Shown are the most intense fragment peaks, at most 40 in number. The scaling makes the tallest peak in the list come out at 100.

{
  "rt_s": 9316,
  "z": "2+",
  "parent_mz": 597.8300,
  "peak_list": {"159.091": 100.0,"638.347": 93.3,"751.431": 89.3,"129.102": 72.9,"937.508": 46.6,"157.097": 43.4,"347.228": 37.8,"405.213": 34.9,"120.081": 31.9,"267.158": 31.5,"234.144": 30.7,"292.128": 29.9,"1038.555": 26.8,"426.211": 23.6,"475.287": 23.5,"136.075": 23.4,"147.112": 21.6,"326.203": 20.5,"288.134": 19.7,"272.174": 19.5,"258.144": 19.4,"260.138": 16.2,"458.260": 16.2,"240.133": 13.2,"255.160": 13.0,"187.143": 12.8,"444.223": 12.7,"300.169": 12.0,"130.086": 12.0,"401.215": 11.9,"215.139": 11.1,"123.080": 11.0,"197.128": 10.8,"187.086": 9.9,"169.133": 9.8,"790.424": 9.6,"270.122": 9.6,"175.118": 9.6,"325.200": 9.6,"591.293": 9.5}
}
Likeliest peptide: (+43.01)-LTWLYQLSK [firm, 99%]
Chemical formula: C57H87N13O15
Precursor mass error: +0.8 ppm
Intensity explained: 82%
Bonds covered: 8 of 8
Source protein: Cullin-1 (CUL1, Q13616)
Location: 579-587
Species: Homo sapiens
Annotation:
a1: 129.10
y1-17: 130.09
Imm-Y: 136.08
y1: 147.11
b1: 157.10
Imm-W: 159.09
y2: 234.14
b2-18: 240.13
b2: 258.14
int(TW-28): 260.14
int(TW-18): 270.12
int(WL-28): 272.17
int(TW): 288.13
int(YQ): 292.13
int(WL): 300.17
y3: 347.23
int(TWL): 401.22
int(LYQ): 405.21
b3-18: 426.21
b3: 444.22
y4-17: 458.26
y4: 475.29
int(WLYQ): 591.29
y5: 638.35
y6: 751.43
y7: 937.51
y8: 1038.56

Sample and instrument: The biological source of the sample is Homo sapiens. Sample conditions: run type: fraction series; strain: HEK293; material: cells; dose: 1 mg peptide; fraction: 04. Protease for the digest: trypsin. Frag. method: HCD.